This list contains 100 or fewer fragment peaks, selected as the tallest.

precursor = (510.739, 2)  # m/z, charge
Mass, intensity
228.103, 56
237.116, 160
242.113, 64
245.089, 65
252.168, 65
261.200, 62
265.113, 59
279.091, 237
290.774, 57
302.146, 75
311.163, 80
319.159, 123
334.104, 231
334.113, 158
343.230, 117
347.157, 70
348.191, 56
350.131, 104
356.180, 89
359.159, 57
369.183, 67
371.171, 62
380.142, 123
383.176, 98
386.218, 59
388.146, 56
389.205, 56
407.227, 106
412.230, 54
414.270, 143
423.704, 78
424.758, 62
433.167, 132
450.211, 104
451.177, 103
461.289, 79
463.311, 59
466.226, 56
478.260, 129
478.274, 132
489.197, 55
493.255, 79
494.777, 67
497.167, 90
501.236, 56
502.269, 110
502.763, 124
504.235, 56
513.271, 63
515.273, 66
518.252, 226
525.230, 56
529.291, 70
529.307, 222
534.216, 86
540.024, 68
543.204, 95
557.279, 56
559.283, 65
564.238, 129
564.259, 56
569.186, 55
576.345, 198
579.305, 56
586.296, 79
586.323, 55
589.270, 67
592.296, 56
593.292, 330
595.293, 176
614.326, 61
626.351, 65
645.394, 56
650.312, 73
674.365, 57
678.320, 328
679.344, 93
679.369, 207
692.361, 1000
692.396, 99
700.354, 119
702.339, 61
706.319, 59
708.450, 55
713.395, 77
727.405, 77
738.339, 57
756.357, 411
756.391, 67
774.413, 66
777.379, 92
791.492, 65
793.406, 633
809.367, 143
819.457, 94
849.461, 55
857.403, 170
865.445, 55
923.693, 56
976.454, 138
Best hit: YTYDAM(ox)LK
Estimated confidence: very likely
Could also be: nothing close
Chemical formula: C46H69N9O15S
Calculated monoisotopic mass: 1019.4634 Da
Share of listed intensity explained: 29%
Bonds covered: 5 of 7
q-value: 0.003
Measured neutral mass: 1019.463 Da
Marked peaks: 265.113 = b2, 343.230 = y3-CH4SO, 407.227 = y3, 414.270 = y4-CH4SO, 478.274 = y4, 543.204 = b4, 593.292 = y5, 692.361 = y6-CH4SO, 738.339 = y6-H2O, 756.357 = y6, 793.406 = y7-CH4SO, 857.403 = y7

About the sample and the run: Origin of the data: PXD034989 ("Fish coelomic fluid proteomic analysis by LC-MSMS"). Proteins were subjected to digestion with trypsin. Instrument of acquisition: timsTOF Pro.